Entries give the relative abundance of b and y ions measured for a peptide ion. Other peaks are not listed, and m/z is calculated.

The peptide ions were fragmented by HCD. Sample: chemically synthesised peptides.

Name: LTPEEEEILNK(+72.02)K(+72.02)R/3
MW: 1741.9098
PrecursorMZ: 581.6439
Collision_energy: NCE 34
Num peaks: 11
175.119 87 y(1)
215.139 34 b(2)
288.179 5 y(3)++
375.235 24 y(2)
575.351 29 y(3)
689.394 100 y(4)
699.320 10 b(6)
764.896 8 y(11)++
802.478 66 y(5)
915.562 19 y(6)
1302.690 12 y(9)

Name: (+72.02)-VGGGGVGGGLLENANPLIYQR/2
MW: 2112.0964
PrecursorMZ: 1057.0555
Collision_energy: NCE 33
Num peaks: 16
175.119 100 y(1)
229.118 26 b(2)
286.140 22 b(3)
303.178 18 y(2)
343.161 38 b(4)
400.183 67 b(5)
466.241 76 y(3)
499.251 35 b(6)
556.273 19 b(7)
613.294 32 b(8)
670.315 10 b(9)
789.462 33 y(6)
903.505 16 y(7)
1088.585 10 y(9)
1217.627 16 y(10)
1330.711 17 y(11)

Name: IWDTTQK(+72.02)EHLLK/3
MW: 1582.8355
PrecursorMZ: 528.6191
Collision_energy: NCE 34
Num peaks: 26
147.113 100 y(1)
187.144 13 y(3)++
255.674 2 y(4)++
260.197 58 y(2)
300.171 39 b(2)
373.281 36 y(3)
415.198 7 b(3)
420.253 2 y(6)++
484.282 12 y(7)++
510.340 53 y(4)
516.245 1 b(4)
534.806 34 y(8)++
585.330 37 y(9)++
606.288 3 b(9)++
639.382 57 y(5)
642.843 46 y(10)++
662.830 2 b(10)++
719.372 8 b(11)++
735.883 24 y(11)++
839.499 93 y(6)
967.557 49 y(7)
1068.605 55 y(8)
1169.652 33 y(9)
1211.569 8 b(9)
1284.679 25 y(10)
1324.653 5 b(10)